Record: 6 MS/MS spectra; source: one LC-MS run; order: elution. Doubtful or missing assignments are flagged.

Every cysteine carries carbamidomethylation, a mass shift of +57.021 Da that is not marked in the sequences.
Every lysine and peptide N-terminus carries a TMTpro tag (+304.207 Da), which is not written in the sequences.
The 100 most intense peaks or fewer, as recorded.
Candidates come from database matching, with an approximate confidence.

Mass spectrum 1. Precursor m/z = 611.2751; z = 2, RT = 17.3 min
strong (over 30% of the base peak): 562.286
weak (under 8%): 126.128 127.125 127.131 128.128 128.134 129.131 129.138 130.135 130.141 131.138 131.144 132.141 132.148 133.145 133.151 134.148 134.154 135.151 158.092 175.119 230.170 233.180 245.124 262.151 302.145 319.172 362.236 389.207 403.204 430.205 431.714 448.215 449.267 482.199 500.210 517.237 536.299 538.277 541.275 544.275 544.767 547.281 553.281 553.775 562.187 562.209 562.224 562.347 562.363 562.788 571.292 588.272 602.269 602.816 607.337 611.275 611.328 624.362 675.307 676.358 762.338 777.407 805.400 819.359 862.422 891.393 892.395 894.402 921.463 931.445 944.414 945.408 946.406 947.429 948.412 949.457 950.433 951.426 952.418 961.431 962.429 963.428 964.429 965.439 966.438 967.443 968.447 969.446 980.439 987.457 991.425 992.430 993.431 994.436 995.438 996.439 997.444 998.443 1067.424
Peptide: GS(ph)SASEGSR
Match probability: 0.30
Close rivals: GSS(ph)ASEGSR [0.30]; GSSAS(ph)EGSR [0.25]
Same sequence; the site is what is uncertain.
Neutral mass: 1220.536 Da
What each peak is (top candidate): reporter ion at 126.128, reporter ion at 127.125, reporter ion at 127.131, reporter ion at 128.128, reporter ion at 128.134, reporter ion at 129.131, reporter ion at 129.138, reporter ion at 130.135, reporter ion at 130.141, reporter ion at 131.138, reporter ion at 131.144, reporter ion at 132.141, reporter ion at 132.148, reporter ion at 133.145, reporter ion at 133.151, reporter ion at 134.148, reporter ion at 134.154, reporter ion at 135.151, y1-NH3 at 158.092, y1 at 175.119, y2-NH3 at 245.124, y2 at 262.151, y3-NH3 at 302.145, y3 at 319.172, b1 at 362.236, y4-H2O at 430.205, y4 at 448.215, y5-H2O at 517.237, p-H3PO4++ at 562.286, p-H3PO4++ 13C at 562.788, a3 at 588.272, p-H2O++ at 602.269, p++ at 611.275, y7-H2O at 675.307, b5-H3PO4 at 676.358, y8-H3PO4 at 762.338, b6-H3PO4 at 805.400, b7-H3PO4 at 862.422, b8-H3PO4 at 949.457

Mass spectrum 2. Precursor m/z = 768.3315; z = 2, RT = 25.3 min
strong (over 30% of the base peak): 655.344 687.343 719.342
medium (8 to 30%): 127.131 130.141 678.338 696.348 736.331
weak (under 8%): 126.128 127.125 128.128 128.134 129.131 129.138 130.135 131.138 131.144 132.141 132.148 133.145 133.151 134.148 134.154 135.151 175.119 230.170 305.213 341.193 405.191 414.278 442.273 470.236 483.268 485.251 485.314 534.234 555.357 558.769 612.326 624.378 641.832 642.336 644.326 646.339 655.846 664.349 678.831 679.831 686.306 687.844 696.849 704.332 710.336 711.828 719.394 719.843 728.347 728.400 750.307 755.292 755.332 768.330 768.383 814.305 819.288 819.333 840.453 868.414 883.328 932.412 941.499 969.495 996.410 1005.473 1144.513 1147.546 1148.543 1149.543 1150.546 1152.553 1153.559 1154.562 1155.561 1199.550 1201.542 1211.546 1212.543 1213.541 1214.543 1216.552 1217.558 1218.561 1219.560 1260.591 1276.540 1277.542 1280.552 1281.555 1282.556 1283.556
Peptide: HLS(ph)SEEM(ox)M(ox)R
Match probability: 0.98
Error: +0.2 ppm | Share of listed intensity explained: 39% | Neutral mass: 1534.648 Da | Order taken from the database: S4-E6
What each peak is: reporter ion at 126.128, reporter ion at 127.125, reporter ion at 127.131, reporter ion at 128.128, reporter ion at 128.134, reporter ion at 129.131, reporter ion at 129.138, reporter ion at 130.135, reporter ion at 130.141, reporter ion at 131.138, reporter ion at 131.144, reporter ion at 132.141, reporter ion at 132.148, reporter ion at 133.145, reporter ion at 133.151, reporter ion at 134.148, reporter ion at 134.154, reporter ion at 135.151, y1 at 175.119, whole tag at 305.213, y3-CH4SO at 405.191, a1 at 414.278, b1 at 442.273, b6-H3PO4++ at 485.251, b6++ at 534.234, b2 at 555.357, b7-H3PO4++ at 558.769, b3-H3PO4 at 624.378, p-H3PO4++ at 719.342, p-H3PO4++ 13C at 719.843, p-CH4SO++ at 736.331, y6-CH4SO at 750.307, p++ at 768.330, y6 at 814.305, b5-H3PO4 at 840.453, y7-H3PO4 at 883.328, b6-H3PO4 at 969.495, y8-H3PO4 at 996.410

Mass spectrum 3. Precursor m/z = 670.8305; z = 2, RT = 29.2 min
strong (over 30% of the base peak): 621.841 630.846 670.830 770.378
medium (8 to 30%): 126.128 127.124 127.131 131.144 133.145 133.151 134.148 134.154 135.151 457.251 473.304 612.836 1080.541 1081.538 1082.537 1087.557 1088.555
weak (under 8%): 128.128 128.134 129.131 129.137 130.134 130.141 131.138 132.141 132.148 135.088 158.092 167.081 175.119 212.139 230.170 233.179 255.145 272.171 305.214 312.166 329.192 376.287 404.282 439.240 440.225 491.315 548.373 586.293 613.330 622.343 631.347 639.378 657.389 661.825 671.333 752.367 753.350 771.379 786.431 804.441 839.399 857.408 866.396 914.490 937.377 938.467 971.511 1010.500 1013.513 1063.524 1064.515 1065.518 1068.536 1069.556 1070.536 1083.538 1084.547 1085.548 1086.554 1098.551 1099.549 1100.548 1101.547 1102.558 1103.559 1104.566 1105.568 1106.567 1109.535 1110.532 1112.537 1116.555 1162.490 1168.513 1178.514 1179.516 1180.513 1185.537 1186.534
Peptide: VS(ph)PSEQGPR
Match probability: 0.99
Error: +0.5 ppm | Share of listed intensity explained: 66% | Neutral mass: 1339.646 Da | Order taken from the database: P3-S4
What each peak is: reporter ion at 126.128, reporter ion at 127.124, reporter ion at 127.131, reporter ion at 128.128, reporter ion at 128.134, reporter ion at 129.131, reporter ion at 129.137, reporter ion at 130.134, reporter ion at 130.141, reporter ion at 131.138, reporter ion at 131.144, reporter ion at 132.141, reporter ion at 132.148, reporter ion at 133.145, reporter ion at 133.151, reporter ion at 134.148, reporter ion at 134.154, reporter ion at 135.151, y1-NH3 at 158.092, y1 at 175.119, y2-NH3 at 255.145, y2 at 272.171, whole tag at 305.214, y3-NH3 at 312.166, y3 at 329.192, a1 at 376.287, b1 at 404.282, y4-H2O at 439.240, y4-NH3 at 440.225, y4 at 457.251, b2-H3PO4 at 473.304, y5 at 586.293, p-H3PO4++ at 621.841, p-H3PO4++ 13C at 622.343, b4-H3PO4 at 657.389, p-H2O++ at 661.825, p++ at 670.830, p++ 13C at 671.333, y7-H2O at 752.367, y7-NH3 at 753.350, y7 at 770.378, y7 13C at 771.379, b5-H3PO4 at 786.431, y8-H3PO4 at 839.399, b5-H2O at 866.396, b6-H3PO4 at 914.490, y8 at 937.377, b7-H3PO4 at 971.511

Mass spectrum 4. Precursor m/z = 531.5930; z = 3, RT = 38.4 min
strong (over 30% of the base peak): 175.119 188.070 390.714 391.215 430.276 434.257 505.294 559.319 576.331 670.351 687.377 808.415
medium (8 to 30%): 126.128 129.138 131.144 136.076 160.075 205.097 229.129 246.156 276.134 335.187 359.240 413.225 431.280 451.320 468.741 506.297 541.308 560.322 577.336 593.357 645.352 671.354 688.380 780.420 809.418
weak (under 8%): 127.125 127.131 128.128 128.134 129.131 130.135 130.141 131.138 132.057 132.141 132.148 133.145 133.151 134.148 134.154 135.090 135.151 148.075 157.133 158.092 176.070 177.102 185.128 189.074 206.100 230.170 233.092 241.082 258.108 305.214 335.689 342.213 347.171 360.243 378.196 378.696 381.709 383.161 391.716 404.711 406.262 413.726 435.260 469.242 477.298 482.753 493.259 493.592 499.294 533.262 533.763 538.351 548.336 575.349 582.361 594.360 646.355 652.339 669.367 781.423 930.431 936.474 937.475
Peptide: EAAS(ph)YQEALAR
Match probability: 0.99
Error: +0.2 ppm | Share of listed intensity explained: 63% | Neutral mass: 1591.757 Da | Order taken from the database: S4-Y5
What each peak is: reporter ion at 126.128, reporter ion at 127.125, reporter ion at 127.131, reporter ion at 128.128, reporter ion at 128.134, reporter ion at 129.131, reporter ion at 129.138, reporter ion at 130.135, reporter ion at 130.141, reporter ion at 131.138, reporter ion at 131.144, reporter ion at 132.141, reporter ion at 132.148, reporter ion at 133.145, reporter ion at 133.151, reporter ion at 134.148, reporter ion at 134.154, reporter ion at 135.151, imm(Y) at 136.076, int(AL-CO) at 157.133, y1-NH3 at 158.092, y1 at 175.119, int(AL) at 185.128, y2-NH3 at 229.129, y2 at 246.156, int(QE) at 258.108, whole tag at 305.214, y6-H2O++ at 335.187, y6-H2O++ 13C at 335.689, y3-NH3 at 342.213, y3 at 359.240, y3 13C at 360.243, a1 at 406.262, y4 at 430.276, y4 13C at 431.280, b1 at 434.257, b1 13C at 435.260, a2 at 477.298, b2 at 505.294, b2 13C at 506.297, y5-H2O at 541.308, a3 at 548.336, y5 at 559.319, y5 13C at 560.322, b3 at 576.331, b3 13C at 577.336, b4-H3PO4 at 645.352, b4-H3PO4 13C at 646.355, y6-H2O at 669.367, y6-NH3 at 670.351, y6-NH3 13C at 671.354, y6 at 687.377, y6 13C at 688.380, b5-H3PO4 at 808.415, b5-H3PO4 13C at 809.418, b6-H3PO4 at 936.474, b6-H3PO4 13C at 937.475

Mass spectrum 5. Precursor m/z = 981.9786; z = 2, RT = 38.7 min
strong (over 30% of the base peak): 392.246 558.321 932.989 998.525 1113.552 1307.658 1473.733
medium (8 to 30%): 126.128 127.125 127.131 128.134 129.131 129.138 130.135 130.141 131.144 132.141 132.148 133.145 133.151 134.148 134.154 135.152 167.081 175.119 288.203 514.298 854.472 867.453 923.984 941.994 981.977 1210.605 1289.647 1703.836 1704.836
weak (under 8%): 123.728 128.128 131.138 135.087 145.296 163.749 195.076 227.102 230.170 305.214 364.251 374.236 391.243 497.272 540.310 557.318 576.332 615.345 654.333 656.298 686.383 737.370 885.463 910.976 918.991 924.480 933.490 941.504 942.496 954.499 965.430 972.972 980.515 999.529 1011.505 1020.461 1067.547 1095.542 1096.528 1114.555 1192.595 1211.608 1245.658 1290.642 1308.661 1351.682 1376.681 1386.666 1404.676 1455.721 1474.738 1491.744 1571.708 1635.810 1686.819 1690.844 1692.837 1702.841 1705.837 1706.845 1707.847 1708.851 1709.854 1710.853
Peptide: SPS(ph)PPDGSPAATPEIR
Match probability: 0.99
Error: +0.3 ppm | Share of listed intensity explained: 81% | Neutral mass: 1961.943 Da | Order taken from the database: P2-S3, P9-A10, P13-E14
What each peak is: reporter ion at 126.128, reporter ion at 127.125, reporter ion at 127.131, reporter ion at 128.128, reporter ion at 128.134, reporter ion at 129.131, reporter ion at 129.138, reporter ion at 130.135, reporter ion at 130.141, reporter ion at 131.138, reporter ion at 131.144, reporter ion at 132.141, reporter ion at 132.148, reporter ion at 133.145, reporter ion at 133.151, reporter ion at 134.148, reporter ion at 134.154, reporter ion at 135.152, y1 at 175.119, int(PE) at 227.102, y2 at 288.203, whole tag at 305.214, a1 at 364.251, b1 at 392.246, y4-NH3 at 497.272, y4 at 514.298, b3-H3PO4 at 558.321, y5 at 615.345, y13++ at 654.333, b3 at 656.298, y6 at 686.383, y15-H3PO4++ at 737.370, y8 at 854.472, b6-H3PO4 at 867.453, p-H3PO4++ at 932.989, p-H3PO4++ 13C at 933.490, y9 at 941.504, b6 at 965.430, p-H2O++ at 972.972, p++ at 981.977, y10 at 998.525, y10 13C at 999.529, b8-H3PO4 at 1011.505, y11-H2O at 1095.542, y11-NH3 at 1096.528, y11 at 1113.552, y11 13C at 1114.555, y12-H2O at 1192.595, y12 at 1210.605, y12 13C at 1211.608, y13-H2O at 1289.647, y13-H2O 13C at 1290.642, y13 at 1307.658, y13 13C at 1308.661, b12-H3PO4 at 1351.682, y14-H3PO4 at 1376.681, y15-H3PO4 at 1473.733, y15-H3PO4 13C at 1474.738, y15 at 1571.708

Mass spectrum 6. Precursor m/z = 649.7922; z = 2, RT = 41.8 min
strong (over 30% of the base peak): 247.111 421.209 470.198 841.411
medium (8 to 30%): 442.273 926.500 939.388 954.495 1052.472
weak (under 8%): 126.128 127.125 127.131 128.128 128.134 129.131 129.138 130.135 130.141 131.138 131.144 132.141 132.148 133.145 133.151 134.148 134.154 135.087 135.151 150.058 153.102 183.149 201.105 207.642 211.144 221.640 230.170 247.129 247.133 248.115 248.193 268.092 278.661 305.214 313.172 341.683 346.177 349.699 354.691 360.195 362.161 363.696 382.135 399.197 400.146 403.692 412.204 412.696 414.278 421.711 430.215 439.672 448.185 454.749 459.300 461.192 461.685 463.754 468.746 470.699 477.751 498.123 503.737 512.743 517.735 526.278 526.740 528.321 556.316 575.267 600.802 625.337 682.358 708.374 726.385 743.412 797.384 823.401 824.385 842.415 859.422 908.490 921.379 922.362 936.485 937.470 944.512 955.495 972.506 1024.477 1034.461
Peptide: HNS(ph)TDLPM
Match probability: 0.98
Error: +0.0 ppm | Share of listed intensity explained: 80% | Neutral mass: 1297.570 Da | Order taken from the database: S3-D5
What each peak is: reporter ion at 126.128, reporter ion at 127.125, reporter ion at 127.131, reporter ion at 128.128, reporter ion at 128.134, reporter ion at 129.131, reporter ion at 129.138, reporter ion at 130.135, reporter ion at 130.141, reporter ion at 131.138, reporter ion at 131.144, reporter ion at 132.141, reporter ion at 132.148, reporter ion at 133.145, reporter ion at 133.151, reporter ion at 134.148, reporter ion at 134.154, reporter ion at 135.151, y1 at 150.058, int(LP-CO) at 183.149, int(LP) at 211.144, y2 at 247.111, y2 13C at 248.115, whole tag at 305.214, y3 at 360.195, b4-H3PO4++ at 363.696, a1 at 414.278, b5-H3PO4++ at 421.209, b5-H3PO4++ 13C at 421.711, b1 at 442.273, b5-H2O++ at 461.192, b5-NH3++ at 461.685, b5++ at 470.198, b5++ 13C at 470.699, b6-H3PO4++ at 477.751, int(NS(ph)TD) at 498.123, b6-H2O++ at 517.735, b7-H3PO4++ at 526.278, b6++ at 526.740, a2 at 528.321, b2 at 556.316, b7++ at 575.267, p-H3PO4++ at 600.802, b3-H3PO4 at 625.337, b4-H3PO4 at 726.385, b5-H3PO4 at 841.411, b5-H3PO4 13C at 842.415, b5-H2O at 921.379, b5-NH3 at 922.362, b5 at 939.388, b6-H3PO4 at 954.495, b6-H3PO4 13C at 955.495, a6 at 1024.477, b6-H2O at 1034.461, b6 at 1052.472

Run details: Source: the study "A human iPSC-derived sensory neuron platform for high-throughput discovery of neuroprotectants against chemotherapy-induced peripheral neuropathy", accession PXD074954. Species sampled: Homo sapiens. The study builds a human iPSC-derived sensory neuron model of paclitaxel-induced axon degeneration and screens kinase inhibitors for neuroprotection, identifying STE20 kinases (MAP4K4, MINK1, TNIK) as targets. This dataset holds the 24 high-pH reversed-phase fractions of one TMTpro 18plex phosphoproteome multiplex, in which the compared conditions are mixed within each run. The digest was prepared with trypsin. Spectra from Orbitrap Ascend, fragmentation method HCD.